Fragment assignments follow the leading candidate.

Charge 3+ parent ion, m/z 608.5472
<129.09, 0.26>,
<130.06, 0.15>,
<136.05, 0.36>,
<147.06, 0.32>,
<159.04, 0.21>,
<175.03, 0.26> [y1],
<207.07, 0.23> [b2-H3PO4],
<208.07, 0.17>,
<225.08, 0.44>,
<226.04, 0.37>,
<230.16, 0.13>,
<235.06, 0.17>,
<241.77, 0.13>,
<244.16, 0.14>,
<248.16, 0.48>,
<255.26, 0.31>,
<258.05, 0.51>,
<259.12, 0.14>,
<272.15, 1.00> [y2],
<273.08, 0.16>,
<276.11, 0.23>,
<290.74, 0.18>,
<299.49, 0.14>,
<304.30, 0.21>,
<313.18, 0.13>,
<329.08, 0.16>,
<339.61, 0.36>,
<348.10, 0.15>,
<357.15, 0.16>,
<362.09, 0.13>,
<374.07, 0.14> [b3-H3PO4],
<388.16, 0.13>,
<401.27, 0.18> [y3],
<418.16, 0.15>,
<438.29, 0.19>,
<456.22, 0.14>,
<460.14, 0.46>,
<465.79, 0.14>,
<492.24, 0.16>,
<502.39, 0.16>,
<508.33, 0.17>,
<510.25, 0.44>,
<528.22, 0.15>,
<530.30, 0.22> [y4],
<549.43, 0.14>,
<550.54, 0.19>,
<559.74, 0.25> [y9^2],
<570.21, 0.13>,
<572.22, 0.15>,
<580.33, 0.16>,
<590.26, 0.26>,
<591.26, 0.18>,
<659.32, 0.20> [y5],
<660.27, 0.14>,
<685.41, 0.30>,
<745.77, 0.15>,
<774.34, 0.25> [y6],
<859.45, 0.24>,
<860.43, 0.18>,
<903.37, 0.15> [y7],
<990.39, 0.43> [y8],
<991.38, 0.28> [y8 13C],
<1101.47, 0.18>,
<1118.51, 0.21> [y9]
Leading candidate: HS[+79.9663]S[+79.9663]PHQSEDEEEPR (0.95)
Modifications: phosphorylation on S2 and phosphorylation on S3 | Molecular formula: C66H100N22O35P2 | Calculated mass: 1822.6197 Da | Explained intensity: 26% | Cleavages seen: 9 of 13 | Protein: Glycogen [starch] synthase, muscle (Gys1, Q9Z1E4) | Stretches of unproven order: H1-H5

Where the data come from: The sample was prepared from Mus musculus. Acquisition was done on Orbitrap Fusion Lumos. The fragment scans are low resolution (about ±0.5 m/z).